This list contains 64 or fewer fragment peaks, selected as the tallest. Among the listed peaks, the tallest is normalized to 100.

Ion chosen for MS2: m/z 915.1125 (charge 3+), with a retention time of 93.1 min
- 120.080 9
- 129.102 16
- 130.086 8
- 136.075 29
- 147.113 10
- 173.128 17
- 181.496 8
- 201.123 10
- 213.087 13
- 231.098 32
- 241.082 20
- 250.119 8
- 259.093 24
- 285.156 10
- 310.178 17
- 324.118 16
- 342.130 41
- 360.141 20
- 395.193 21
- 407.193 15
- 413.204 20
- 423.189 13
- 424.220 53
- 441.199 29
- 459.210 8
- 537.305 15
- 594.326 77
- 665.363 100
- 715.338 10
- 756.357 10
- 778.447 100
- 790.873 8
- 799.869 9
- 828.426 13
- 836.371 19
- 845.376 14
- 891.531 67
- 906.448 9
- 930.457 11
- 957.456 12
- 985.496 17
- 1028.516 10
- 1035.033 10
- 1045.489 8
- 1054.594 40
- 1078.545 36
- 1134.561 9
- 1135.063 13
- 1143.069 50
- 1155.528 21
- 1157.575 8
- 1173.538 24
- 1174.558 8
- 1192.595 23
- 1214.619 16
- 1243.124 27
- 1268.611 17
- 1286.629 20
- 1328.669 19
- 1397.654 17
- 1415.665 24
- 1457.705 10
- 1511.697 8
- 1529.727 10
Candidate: EETVESVRDQLENC(+57.02)YLLAGINYK
Confidence in the match: 0.99
PTMs: carbamidomethylation on C14
Calculated mass: 2742.3171 Da
Share of listed intensity explained: 86%
Cleavages seen: 21 of 22
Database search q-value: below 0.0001
From protein: Large ribosomal subunit protein uL10c (KIW84_040229, A0A9D4X4R9)
Organism: Pisum sativum
What each peak is:
y1-H2O 129.102
y1-NH3 130.086
imm. Y 136.075
y1 147.113
internal TV-CO 173.128
internal TV 201.123
a2 231.098
b2-H2O 241.082
b2 259.093
internal GIN 285.156
y2 310.178
b3-H2O 342.130
b3 360.141
y3-NH3 407.193
y3 424.220
b4-H2O 441.199
b4 459.210
y4 537.305
y5 594.326
y6 665.363
b13-H2O²⁺ 756.357
y7 778.447
b14-H2O²⁺ 836.371
b14²⁺ 845.376
y8 891.531
b8 930.457
y16²⁺ 985.496
y17²⁺ 1035.033
b9 1045.489
y9 1054.594
y18²⁺ 1078.545
y19-NH3²⁺ 1134.561
y19-NH3²⁺ 13C 1135.063
y19²⁺ 1143.069
b10-H2O 1155.528
b10 1173.538
y20²⁺ 1192.595
y10 1214.619
y21²⁺ 1243.124
b11-H2O 1268.611
b11 1286.629
y11 1328.669
b12-H2O 1397.654
b12 1415.665
y12 1457.705
b13-H2O 1511.697
b13 1529.727

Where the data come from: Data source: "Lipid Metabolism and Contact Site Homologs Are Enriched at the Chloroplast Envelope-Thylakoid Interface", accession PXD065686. In terms of species, the sample is from Lathyrus oleraceus. Sample details: material: chloroplast membrane fraction; extract: sucrose gradient membrane fraction, in-gel tryptic digest. Proteins were digested with trypsin. Spectra from Orbitrap Eclipse.